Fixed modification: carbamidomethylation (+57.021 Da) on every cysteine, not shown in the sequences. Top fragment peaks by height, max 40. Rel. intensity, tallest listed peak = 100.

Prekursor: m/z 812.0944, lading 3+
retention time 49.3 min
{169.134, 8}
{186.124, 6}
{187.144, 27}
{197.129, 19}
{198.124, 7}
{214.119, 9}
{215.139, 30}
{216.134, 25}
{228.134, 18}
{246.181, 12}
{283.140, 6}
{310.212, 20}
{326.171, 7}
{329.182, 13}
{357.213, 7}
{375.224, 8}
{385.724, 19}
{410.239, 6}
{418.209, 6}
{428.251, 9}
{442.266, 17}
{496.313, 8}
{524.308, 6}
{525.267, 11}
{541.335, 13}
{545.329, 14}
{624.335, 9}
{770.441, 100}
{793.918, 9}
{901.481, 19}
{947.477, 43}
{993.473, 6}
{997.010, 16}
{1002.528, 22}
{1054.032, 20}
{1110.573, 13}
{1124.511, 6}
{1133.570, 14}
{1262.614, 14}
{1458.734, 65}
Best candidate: LTLNVGYSKPVEMTMPQGIEVK, 99%
Modifications: none
Molecular formula: C108H180N26O33S2
Precursor mass error: -1.4 ppm
Intensity explained: 94%
Bonds covered: 14 of 21
From protein: Large ribosomal subunit protein uL6 (rplF, P73306)
Residues: 103-124
Order not shown by the fragments: L1-T2, G6-S8, P10-V11, P16-Q17, G18-I19, V21-K22
Fragment ions:
246.18: y2
375.22: y3
545.33: y5
770.44: y7
385.72: y7^2+
901.48: y8
1002.53: y9
1133.57: y10
1262.61: y11
1458.73: y13
793.92: y14^2+
947.48: y17^2+
997.01: y18^2+
1054.03: y19^2+
1110.57: y20^2+
215.14: b2
442.27: b4
541.34: b5
357.21: y3-18
197.13: b2-18
310.21: b3-18
524.31: b5-17
187.14: a2
186.12: int. NV-28
198.12: int. SK-18
214.12: int. NV
216.13: int. SK
228.13: int. LN
283.14: int. PQG
326.17: int. PVE
329.18: int. TLN
428.25: int. TLNV
525.27: int. PQGIE
624.34: int. PQGIEV

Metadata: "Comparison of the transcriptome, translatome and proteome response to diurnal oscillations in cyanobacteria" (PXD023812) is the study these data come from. Taxonomy: Synechocystis sp. PCC 6803 substr. GT-I. Conditions of this sample: strain: PCC 6803 substrain GT-I; material: cells; medium: BG-11; setting: turbidostat photobioreactor, artificial day-night light regime, 7% CO2. The proteins were cleaved with trypsin. Which instrument and fragmentation? Q Exactive HF and HCD.